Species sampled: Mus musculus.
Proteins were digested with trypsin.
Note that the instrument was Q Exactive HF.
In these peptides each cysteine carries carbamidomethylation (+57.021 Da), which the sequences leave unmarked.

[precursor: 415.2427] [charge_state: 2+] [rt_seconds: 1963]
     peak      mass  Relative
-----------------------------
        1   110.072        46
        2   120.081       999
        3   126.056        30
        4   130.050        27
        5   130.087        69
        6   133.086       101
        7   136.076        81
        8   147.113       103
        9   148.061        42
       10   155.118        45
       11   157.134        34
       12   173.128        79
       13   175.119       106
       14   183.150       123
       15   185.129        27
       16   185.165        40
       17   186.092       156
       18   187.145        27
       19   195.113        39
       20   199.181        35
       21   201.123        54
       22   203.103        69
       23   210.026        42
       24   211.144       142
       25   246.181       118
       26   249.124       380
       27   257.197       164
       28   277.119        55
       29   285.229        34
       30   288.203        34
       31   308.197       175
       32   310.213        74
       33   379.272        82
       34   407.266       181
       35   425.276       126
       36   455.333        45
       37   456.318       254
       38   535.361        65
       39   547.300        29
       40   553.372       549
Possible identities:
#1 FEPPIVK, 90%
Formula: C41H64N8O10 | Error: -4.4 ppm | Matched intensity: 67% | Cleavages seen: 4 of 6 | Source protein: Nucleolin (Ncl, P09405) | Protein positions: 169-175 | Organism: Mus musculus | Termini: one end was not made by the enzyme | Order not fixed by the main ion series: F1-E2, P4-I5
Identified fragments:
147.113 y1
246.181 y2
456.318 y4
553.372 y5
277.119 b2
130.087 y1-17
249.124 a2
183.150 internal PI-28
195.113 internal PP
211.144 internal PI
308.197 internal PPI
310.213 internal PIV
407.266 internal PPIV
120.081 imm F